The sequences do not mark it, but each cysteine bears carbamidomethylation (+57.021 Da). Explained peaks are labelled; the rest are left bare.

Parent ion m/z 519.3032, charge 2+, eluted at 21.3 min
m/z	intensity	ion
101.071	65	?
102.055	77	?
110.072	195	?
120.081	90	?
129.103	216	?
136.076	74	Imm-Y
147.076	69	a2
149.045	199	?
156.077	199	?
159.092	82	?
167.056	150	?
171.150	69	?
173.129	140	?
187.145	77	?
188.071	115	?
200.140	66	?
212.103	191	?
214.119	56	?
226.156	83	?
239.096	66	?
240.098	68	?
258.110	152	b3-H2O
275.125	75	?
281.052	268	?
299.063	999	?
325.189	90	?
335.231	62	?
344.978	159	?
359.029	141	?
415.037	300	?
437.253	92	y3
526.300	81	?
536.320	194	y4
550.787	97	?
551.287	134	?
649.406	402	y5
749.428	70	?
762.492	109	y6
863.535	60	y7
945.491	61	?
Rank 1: SSTILVVRY
P(correct): 99%
Other candidates: n/a
Mass error: +0.1 ppm
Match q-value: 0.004
Measured neutral mass: 1036.592 Da
Specificity: one end was not made by the enzyme

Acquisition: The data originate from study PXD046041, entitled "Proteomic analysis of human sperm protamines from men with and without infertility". The specimen is from Homo sapiens. Sample details: material: sperm; extract: acid-extracted protamines, gel bands of protamine 1 and 2. Proteins were cut into peptides with chymotrypsin. Instrument: Orbitrap Fusion Lumos.